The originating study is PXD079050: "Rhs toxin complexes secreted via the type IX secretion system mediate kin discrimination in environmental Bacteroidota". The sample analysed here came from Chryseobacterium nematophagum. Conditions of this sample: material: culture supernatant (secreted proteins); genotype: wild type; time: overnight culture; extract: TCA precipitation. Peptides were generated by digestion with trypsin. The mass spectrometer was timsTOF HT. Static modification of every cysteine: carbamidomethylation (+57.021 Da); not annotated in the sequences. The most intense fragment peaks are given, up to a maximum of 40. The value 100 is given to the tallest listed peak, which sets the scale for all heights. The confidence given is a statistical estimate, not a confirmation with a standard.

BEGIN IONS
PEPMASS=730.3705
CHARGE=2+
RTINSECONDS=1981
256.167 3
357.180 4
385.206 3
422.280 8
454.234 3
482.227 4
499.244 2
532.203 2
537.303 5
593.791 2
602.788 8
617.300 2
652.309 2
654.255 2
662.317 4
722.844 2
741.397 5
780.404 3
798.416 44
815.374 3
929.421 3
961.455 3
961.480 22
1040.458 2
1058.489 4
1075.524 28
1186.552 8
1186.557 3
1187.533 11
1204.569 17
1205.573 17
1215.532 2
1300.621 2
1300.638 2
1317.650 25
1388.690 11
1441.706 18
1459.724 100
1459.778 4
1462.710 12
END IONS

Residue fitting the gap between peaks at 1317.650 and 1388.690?
Taking the difference yields 71.040, in agreement with alanine (A), residue mass 71.037.

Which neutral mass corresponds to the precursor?
1458.726 Da, calculated as (m/z − 1.00728) × 2.

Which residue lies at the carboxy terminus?
Lysine (K).

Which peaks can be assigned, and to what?
- 422.280: y3 +KFK
- 537.303: y4 +D
- 741.397: y6 +GF
- 798.416: y7 +G
- 961.480: y8 +Y
- 1075.524: y9 +N
- 1204.569: y10 +E
- 602.788: y10(2+)
- 1317.650: y11 +I
- 1388.690: y12 +A
- 256.167: b3 +AAI
- 385.206: b4 +E
- 662.317: b6 +NY
- 780.404: y7-H2O
- 1058.489: y9-NH3
- 1186.552: y10-H2O
- 1187.533: y10-NH3
- 1300.621: y11-NH3
- 482.227: b5-NH3
- 1459.724: precursor
- 357.180: int IEN
- 1205.573: y10 13C

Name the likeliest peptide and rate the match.
AAIENYGGFDKFK
Confidence: 99%
Also possible: nothing close

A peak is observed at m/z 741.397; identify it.
The identity of the m/z 741.397 peak is y6: the last 6 residues (GFDKFK), charge 1+.

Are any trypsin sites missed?
After K11; 1 in total.

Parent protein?
Superoxide dismutase (D1632_03205, A0A3M7LE33), residues 97 to 109; number of other genes with the same peptide: 1.